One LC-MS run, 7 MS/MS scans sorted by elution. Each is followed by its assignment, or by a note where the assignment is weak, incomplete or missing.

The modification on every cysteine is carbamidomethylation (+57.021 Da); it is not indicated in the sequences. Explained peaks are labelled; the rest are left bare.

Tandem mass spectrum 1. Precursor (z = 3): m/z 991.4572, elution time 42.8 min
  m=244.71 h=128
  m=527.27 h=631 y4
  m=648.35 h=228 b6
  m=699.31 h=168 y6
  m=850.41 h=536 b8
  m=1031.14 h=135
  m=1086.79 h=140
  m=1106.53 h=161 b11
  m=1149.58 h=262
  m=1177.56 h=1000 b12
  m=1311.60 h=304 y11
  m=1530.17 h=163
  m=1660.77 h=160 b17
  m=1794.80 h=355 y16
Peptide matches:
- GRYTAVSDGQAAPQGNSPKEEEGDSHQR selected as M+1 (90%)
Protein's organism: Leishmania tarentolae

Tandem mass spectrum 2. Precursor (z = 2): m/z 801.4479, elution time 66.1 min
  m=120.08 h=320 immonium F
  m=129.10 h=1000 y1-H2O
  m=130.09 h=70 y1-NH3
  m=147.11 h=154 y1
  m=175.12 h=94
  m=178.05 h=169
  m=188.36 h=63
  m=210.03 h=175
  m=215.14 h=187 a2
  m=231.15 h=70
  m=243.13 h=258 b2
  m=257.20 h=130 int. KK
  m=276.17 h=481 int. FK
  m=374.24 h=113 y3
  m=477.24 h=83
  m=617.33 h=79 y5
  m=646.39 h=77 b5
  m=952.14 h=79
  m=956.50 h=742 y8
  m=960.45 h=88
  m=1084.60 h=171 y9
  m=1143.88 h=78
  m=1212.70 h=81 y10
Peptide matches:
- ELFKKPLEQN(deam)NIK (85%)
- ELFKKPLEQ(deam)NNIK (5%)
Protein's organism: Leishmania tarentolae

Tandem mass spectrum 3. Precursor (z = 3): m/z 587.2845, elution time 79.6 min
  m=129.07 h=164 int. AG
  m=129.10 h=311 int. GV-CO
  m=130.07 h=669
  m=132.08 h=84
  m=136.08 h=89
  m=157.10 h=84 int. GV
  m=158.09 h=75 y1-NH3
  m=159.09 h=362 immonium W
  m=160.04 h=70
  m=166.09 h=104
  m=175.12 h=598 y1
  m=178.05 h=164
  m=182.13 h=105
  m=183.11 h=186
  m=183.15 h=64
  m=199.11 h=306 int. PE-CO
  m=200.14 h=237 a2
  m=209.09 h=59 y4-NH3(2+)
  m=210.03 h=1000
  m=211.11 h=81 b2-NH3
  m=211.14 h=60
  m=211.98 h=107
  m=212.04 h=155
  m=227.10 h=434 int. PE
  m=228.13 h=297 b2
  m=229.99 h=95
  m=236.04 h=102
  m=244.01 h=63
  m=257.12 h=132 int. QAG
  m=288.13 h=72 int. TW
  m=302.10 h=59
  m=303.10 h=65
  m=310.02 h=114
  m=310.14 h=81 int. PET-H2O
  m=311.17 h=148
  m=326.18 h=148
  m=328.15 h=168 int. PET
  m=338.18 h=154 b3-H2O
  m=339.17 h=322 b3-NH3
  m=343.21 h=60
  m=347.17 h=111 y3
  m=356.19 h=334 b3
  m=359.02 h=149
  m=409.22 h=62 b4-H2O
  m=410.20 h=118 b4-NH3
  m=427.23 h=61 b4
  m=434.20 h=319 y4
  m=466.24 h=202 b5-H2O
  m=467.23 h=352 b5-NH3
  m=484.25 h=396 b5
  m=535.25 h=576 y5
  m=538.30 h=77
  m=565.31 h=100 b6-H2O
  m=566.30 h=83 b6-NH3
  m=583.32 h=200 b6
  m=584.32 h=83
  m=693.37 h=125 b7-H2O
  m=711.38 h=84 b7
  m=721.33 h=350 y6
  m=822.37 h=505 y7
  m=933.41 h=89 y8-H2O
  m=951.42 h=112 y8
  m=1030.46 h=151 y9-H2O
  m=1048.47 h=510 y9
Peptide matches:
- QVQAGVQPETWTSGDR selected as M+1 (99%)
Protein's organism: Leishmania tarentolae

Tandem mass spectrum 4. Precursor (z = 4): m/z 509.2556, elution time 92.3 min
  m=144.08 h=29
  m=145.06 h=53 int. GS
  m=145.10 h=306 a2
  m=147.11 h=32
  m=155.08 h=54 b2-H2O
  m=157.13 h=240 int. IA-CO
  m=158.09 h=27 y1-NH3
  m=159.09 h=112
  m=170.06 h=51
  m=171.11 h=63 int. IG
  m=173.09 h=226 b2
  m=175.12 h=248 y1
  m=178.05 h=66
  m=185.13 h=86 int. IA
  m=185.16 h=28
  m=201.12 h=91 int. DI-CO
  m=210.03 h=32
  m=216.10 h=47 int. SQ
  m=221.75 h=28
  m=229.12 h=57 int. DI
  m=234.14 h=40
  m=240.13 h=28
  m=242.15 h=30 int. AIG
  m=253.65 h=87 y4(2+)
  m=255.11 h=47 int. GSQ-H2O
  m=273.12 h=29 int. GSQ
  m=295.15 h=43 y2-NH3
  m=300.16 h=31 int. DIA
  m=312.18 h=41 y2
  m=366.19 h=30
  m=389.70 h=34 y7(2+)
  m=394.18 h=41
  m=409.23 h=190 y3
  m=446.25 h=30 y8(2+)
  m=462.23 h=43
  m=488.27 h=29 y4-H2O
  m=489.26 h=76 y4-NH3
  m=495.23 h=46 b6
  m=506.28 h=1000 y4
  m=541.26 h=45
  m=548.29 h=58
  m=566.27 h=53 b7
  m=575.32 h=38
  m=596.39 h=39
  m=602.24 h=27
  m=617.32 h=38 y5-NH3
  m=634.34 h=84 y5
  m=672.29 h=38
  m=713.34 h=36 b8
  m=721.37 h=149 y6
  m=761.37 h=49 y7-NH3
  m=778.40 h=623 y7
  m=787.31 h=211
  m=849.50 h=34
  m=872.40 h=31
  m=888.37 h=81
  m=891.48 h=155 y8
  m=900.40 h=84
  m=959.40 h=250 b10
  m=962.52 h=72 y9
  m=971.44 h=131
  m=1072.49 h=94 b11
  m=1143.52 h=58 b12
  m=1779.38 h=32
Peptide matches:
- ATGAGHAFMDIAIGSQPPHR (99%)
Protein's organism: Leishmania tarentolae

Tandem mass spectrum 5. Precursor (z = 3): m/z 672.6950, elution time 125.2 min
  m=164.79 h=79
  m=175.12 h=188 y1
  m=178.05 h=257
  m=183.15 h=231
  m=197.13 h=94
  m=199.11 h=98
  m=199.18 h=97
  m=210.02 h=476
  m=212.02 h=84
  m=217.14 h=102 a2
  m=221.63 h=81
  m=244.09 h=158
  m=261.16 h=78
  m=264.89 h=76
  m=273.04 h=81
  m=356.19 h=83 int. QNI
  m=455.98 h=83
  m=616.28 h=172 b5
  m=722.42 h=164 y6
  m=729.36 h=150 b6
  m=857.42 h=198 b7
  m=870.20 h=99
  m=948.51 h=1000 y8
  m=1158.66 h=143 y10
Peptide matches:
- MIEQNIQPLPETYVALR selected as M+1 (90%)
Protein's organism: Leishmania tarentolae

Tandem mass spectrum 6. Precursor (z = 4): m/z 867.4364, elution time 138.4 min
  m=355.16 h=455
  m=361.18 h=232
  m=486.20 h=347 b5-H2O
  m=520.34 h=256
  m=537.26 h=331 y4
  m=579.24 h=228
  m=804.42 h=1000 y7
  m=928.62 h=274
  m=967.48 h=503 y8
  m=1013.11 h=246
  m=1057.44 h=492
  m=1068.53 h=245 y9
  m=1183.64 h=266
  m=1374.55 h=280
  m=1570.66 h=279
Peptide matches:
- EGMSVPISIFKDQADPVIGPEWTYPGIFENK selected as M+2 (60%)

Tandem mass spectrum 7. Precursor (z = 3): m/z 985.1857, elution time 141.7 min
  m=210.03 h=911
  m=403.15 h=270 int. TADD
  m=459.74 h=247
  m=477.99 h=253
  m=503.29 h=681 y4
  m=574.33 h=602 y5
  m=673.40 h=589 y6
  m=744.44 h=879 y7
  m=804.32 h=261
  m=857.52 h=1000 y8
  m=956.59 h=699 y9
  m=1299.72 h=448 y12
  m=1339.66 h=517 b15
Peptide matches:
- DAVAAAVERGEAGAAAATADDLVIAVASLQR selected as M+1 (90%)
Protein's organism: Leishmania tarentolae

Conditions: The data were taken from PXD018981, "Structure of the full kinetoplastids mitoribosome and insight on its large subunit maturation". Species in the dataset: Leishmania tarentolae and Trypanosoma cruzi cruzi. enzyme=trypsin. Acquired on Q Exactive with HCD.